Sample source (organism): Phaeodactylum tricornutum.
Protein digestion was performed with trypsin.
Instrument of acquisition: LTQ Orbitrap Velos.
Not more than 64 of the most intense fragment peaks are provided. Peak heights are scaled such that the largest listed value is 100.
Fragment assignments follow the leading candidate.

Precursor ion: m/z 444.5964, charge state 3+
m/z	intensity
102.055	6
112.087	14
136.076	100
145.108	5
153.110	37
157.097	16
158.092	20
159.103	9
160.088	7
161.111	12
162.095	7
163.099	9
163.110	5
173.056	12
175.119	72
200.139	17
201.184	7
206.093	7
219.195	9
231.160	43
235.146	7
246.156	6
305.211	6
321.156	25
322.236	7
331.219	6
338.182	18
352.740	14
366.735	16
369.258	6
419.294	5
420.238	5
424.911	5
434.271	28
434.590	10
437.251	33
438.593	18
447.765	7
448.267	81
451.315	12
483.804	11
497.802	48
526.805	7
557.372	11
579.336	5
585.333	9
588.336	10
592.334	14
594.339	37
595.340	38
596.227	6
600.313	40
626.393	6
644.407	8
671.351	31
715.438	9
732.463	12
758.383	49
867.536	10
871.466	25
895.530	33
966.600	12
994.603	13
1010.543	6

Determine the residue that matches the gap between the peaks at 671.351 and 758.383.
Gap of 87.032 observed, consistent with residue mass 87.032 for serine (S).

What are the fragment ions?
* 112.087 = imm. R-NH3
* 136.076 = imm. Y
* 158.092 = y1-NH3
* 175.119 = y1
* 231.160 = b1^2+
* 305.211 = intact tag
* 321.156 = y2-NH3
* 331.219 = b3^2+
* 338.182 = y2
* 366.735 = b4^2+
* 437.251 = y3
* 438.593 = p-H2O^3+
* 448.267 = b5^2+
* 497.802 = b6^2+
* 557.372 = b2-NH3
* 579.336 = b7^2+
* 600.313 = y4
* 644.407 = b3-NH3
* 671.351 = y5
* 715.438 = b4-NH3
* 732.463 = b4
* 758.383 = y6
* 867.536 = a5
* 871.466 = y7
* 895.530 = b5
* 966.600 = a6
* 994.603 = b6

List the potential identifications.
(itraq8)-RISAYVYR (confidence 0.99)

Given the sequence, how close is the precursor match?
The computed m/z is 444.5961; the error is therefore +0.7 ppm.

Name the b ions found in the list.
b1, b3, b4, b5, b6 and b7.